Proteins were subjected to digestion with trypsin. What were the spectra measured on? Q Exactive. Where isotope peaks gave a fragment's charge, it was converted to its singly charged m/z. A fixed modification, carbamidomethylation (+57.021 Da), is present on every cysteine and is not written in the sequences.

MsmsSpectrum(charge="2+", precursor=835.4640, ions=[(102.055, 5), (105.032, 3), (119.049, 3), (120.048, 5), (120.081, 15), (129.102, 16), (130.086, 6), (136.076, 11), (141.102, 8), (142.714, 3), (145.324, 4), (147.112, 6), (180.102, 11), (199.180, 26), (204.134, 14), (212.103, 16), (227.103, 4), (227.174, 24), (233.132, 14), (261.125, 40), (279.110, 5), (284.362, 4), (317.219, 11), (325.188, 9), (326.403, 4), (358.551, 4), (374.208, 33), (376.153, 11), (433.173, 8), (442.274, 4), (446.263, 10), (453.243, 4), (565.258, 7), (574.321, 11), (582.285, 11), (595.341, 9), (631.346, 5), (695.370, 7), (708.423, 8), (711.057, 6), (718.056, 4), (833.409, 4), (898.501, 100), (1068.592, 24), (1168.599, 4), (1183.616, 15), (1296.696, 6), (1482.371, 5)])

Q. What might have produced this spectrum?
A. ILM[+15.9949]LDGLPNLQELGK
Reliability: 99%

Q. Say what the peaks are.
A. 102.055 (imm(E)), 129.102 (y1-H2O), 130.086 (y1-NH3), 147.112 (y1), 199.180 (a2), 204.134 (y2), 212.103 (internal-PN), 227.174 (b2), 233.132 (internal-LM[+15.9949]-CO), 261.125 (internal-LM[+15.9949]), 317.219 (y3), 325.188 (internal-LPN), 374.208 (b3), 376.153 (internal-M[+15.9949]LD), 433.173 (internal-M[+15.9949]LDG), 446.263 (y4), 453.243 (internal-PNLQ), 574.321 (y5), 582.285 (internal-PNLQE), 595.341 (b6-CH4SO), 695.370 (internal-PNLQEL), 708.423 (b7-CH4SO), 898.501 (y8), 1068.592 (y10), 1183.616 (y11), 1296.696 (y12)

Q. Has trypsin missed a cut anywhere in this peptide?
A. Zero missed sites.